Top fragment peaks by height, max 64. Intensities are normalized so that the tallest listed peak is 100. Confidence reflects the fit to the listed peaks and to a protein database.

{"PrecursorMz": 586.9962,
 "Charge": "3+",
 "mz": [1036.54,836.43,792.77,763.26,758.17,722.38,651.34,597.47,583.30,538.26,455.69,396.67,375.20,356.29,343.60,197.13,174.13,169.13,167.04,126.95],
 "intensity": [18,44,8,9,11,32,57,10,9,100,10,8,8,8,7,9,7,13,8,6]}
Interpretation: VGLASVPVSLNAIYAER
Probability correct: 90%
PTMs: none
Elemental formula: C79H131N21O24
Matched intensity: 74%
Backbone bonds with an ion: 6 of 16
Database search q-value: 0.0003
Protein match: Starch-binding associating with outer membrane (SAMN05444388_101373, A0A1M5GES7)
Position in protein: 440-456
Organism: Flavobacterium johnsoniae
Precursor neutral mass: 1757.967 Da
Order not fixed by the main ion series: V1-V8, S9-L10, A15-R17
Annotated peaks:
* 169.13 = internal VP-CO
* 197.13 = internal VP
* 375.20 = y3
* 538.26 = y4
* 651.34 = y5
* 722.38 = y6
* 836.43 = y7
* 1036.54 = y9

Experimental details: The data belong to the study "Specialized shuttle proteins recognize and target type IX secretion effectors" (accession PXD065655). The sample originates from Flavobacterium johnsoniae. The sample: strain: CJ1827 (streptomycin-resistant derivative of ATCC 17061); material: cell lysate; medium: Casitone Yeast Extract (CYE); extract: anti-GFP co-immunoprecipitation after DSSO cross-linking. The proteins were cleaved with trypsin. Run on Q Exactive Plus. The software merged each recognised isotope cluster into one peak at charge 1.